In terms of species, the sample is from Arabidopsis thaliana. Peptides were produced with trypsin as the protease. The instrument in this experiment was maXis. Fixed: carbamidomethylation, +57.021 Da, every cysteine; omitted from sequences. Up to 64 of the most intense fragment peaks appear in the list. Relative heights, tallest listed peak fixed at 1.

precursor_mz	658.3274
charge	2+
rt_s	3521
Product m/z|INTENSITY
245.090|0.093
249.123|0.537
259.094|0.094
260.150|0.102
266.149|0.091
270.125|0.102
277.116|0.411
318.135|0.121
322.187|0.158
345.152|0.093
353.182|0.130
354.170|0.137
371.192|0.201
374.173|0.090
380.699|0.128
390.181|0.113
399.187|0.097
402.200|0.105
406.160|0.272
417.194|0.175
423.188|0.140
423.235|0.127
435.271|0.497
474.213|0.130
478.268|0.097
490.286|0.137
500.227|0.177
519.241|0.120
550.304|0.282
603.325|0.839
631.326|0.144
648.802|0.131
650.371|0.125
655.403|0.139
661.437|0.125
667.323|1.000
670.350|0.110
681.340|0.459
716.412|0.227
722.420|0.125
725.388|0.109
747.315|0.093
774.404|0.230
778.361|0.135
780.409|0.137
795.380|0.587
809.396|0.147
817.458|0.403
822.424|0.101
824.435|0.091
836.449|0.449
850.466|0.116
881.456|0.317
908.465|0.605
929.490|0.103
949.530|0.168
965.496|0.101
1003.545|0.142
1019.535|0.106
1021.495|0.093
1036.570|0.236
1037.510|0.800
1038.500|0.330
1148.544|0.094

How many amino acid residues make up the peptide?
Peptide length = 10 residues.

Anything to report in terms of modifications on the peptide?
Affirmative: oxidation on M7.

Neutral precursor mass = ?
With 1.00728 as the proton mass, (m/z − 1.00728) × 2 = 1314.640 Da.

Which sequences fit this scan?
1. FTWTIPM(+15.99)FTR, probability 0.99

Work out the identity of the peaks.
y3 423.24, y5 667.32, y6 780.41, y7 881.46, b2 249.12, y5-CH4SO 603.33, y6-CH4SO 716.41, y7-CH4SO 817.46, b3-H2O 417.19, b5-H2O 631.33
Probably mixed in: FEELNMDLFR, 2+, precursor 657.31. Ions: b2 277.12, y2 322.19, b3 406.16, y3 435.27, y5 681.34, y6 795.38, y7 908.47, y8 1037.51